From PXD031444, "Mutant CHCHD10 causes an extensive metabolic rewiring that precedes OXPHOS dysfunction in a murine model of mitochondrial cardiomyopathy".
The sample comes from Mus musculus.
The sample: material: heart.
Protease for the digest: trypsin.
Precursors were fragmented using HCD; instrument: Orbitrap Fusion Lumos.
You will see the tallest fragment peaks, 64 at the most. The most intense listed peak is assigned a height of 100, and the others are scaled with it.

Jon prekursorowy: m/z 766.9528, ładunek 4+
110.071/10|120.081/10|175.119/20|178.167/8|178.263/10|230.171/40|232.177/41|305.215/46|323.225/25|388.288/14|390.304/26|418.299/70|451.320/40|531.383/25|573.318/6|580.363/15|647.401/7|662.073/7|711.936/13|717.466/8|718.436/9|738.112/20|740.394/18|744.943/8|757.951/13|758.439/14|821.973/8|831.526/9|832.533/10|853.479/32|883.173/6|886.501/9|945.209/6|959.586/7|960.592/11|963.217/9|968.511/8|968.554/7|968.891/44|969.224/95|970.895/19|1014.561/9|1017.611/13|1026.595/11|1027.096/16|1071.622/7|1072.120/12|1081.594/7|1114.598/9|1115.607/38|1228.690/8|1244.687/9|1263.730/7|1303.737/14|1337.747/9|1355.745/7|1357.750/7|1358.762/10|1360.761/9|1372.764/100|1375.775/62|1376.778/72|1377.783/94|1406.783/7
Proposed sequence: [+304.2071]-IIWTK[+304.2071]GDK[+304.2071]ELDLC[+57.0215]EK[+304.2071]
Certainty: 0.99
Molecular formula: C114[13C]28H234N24[15N]8O38S
Error: +1.2 ppm
Share of listed intensity explained: 26%
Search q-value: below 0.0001
Species: Mus musculus
Marked peaks:
305.215 tag ion
390.304 a1+
418.299 b1+
451.320 y1+
531.383 b2+
580.363 y2+
662.073 b9+++
711.936 b7++
717.466 b3+
738.112 b11+++
740.394 y3+
821.973 y8++
853.479 y4+
883.173 y14+++
968.511 y5+
1081.594 y6+